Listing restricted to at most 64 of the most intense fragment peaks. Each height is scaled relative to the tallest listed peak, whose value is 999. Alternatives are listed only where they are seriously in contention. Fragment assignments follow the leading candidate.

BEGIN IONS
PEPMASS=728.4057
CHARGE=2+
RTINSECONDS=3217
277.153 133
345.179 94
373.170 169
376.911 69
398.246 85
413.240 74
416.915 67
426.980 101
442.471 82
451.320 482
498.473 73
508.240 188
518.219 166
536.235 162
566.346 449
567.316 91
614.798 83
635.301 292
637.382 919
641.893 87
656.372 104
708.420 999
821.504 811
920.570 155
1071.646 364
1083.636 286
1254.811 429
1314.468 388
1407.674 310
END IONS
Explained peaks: 451.320 is y1; 566.346 is y2; 637.382 is y3; 708.420 is y4; 821.504 is y5; 920.570 is y6; 1083.636 is y7; 656.372 is y9^2; 373.170 is b4; 536.235 is b5; 635.301 is b6; 518.219 is b5-H2O; 345.179 is a4; 508.240 is a5; 277.153 is internal LY
Proposed sequence: SGDLYVLAADK(tmtpro)
Confidence: confident, 99%
Calculated mass: 1454.7941 Da
Precursor mass error: +1.9 ppm
Explained intensity: 70%
Cleavages seen: 8 of 10
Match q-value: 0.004
Protein: Isoleucine--tRNA ligase, mitochondrial (IARS2, Q9NSE4)
Neutral mass: 1454.797 Da

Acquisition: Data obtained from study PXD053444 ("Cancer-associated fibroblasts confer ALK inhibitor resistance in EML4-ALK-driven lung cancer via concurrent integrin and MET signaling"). Sample from Homo sapiens. Sample details: run type: fraction series; extract: whole proteome (no phospho-enrichment); tmt channels: vehicle (DMSO) or ALK inhibitor (AL1), monoculture or coculture with fibroblasts, 4 replicates each; fraction: 08. Digestion enzyme: trypsin. Instrument | Q Exactive.